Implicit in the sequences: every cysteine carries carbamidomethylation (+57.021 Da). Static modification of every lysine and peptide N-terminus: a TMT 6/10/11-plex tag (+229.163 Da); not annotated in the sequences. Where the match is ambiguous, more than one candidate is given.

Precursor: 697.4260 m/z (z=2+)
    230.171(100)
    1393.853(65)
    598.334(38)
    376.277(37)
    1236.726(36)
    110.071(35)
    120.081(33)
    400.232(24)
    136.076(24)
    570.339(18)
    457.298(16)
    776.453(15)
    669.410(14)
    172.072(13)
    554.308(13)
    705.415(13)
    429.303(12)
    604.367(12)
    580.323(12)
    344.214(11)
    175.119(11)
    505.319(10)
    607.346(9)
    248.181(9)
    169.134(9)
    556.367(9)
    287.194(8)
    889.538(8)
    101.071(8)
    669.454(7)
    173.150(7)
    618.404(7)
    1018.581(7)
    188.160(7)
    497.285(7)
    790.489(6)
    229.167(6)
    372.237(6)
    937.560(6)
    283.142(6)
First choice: GGLFTALEK
Confidence in the match: 0.99
Modifications: only the fixed ones; Formula: C59[13C]8H110N12[15N]2O17; Precursor error: -0.6 ppm; Intensity explained: 53%; Cleavages seen: 8 of 8; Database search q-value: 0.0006; Source protein: Chromodomain-helicase-DNA-binding protein 1-like (CHD1L, Q86WJ1); Organism: Homo sapiens
Explained peaks: 120.081 -> immonium F; 230.171 -> intact tag; 287.194 -> b1; 344.214 -> b2; 376.277 -> y1; 429.303 -> a3; 457.298 -> b3; 505.319 -> y2; 604.367 -> b4; 618.404 -> y3; 705.415 -> b5; 776.453 -> b6; 790.489 -> y5; 889.538 -> b7; 937.560 -> y6; 1018.581 -> b8; 1393.853 -> precursor

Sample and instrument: Species of origin: Homo sapiens. Protein cleavage by trypsin. The experiment used Q Exactive HF-X as its mass spectrometer. Fragment m/z values are singly charged equivalents where a charge could be assigned, and as recorded otherwise.